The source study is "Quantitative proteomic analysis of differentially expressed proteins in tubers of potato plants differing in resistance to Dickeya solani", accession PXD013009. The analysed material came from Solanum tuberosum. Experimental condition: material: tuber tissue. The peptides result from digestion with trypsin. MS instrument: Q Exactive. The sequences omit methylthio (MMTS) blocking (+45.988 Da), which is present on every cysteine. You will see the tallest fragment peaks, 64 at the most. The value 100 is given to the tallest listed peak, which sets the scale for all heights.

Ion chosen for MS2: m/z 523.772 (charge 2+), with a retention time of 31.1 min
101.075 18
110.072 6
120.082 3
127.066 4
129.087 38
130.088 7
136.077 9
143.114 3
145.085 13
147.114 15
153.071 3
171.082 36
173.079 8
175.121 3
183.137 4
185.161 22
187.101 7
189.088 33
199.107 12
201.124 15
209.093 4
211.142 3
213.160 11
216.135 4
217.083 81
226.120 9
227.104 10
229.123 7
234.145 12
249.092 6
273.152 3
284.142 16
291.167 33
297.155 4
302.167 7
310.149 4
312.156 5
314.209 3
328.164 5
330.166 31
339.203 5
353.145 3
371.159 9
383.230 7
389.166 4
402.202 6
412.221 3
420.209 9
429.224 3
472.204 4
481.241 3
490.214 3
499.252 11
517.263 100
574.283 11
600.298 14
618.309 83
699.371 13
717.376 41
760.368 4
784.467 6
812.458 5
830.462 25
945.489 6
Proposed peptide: TDLVTPEGSK [99%]
Modifications: none | Intensity explained: 67% | Precursor neutral mass: 1045.529 Da
Matched peaks:
101.075 18 ?
110.072 6 ?
120.082 3 ?
127.066 4 ?
129.087 38 ?
130.088 7 y1-17
136.077 9 ?
143.114 3 ?
145.085 13 ?
147.114 15 y1
153.071 3 ?
171.082 36 ?
173.079 8 ?
175.121 3 ?
183.137 4 ?
185.161 22 ?
187.101 7 ?
189.088 33 a2
199.107 12 internal TP
201.124 15 internal VT
209.093 4 internal PE-18
211.142 3 ?
213.160 11 internal LV
216.135 4 y2-18
217.083 81 b2
226.120 9 ?
227.104 10 internal PE
229.123 7 ?
234.145 12 y2
249.092 6 ?
273.152 3 ?
284.142 16 ?
291.167 33 y3
297.155 4 ?
302.167 7 ?
310.149 4 ?
312.156 5 b3-18
314.209 3 internal LVT
328.164 5 ?
330.166 31 b3
339.203 5 ?
353.145 3 ?
371.159 9 internal PEGS
383.230 7 ?
389.166 4 ?
402.202 6 y4-18
412.221 3 ?
420.209 9 y4
429.224 3 ?
472.204 4 ?
481.241 3 ?
490.214 3 ?
499.252 11 y5-18
517.263 100 y5
574.283 11 ?
600.298 14 y6-18
618.309 83 y6
699.371 13 y7-18
717.376 41 y7
760.368 4 ?
784.467 6 ?
812.458 5 y8-18
830.462 25 y8
945.489 6 y9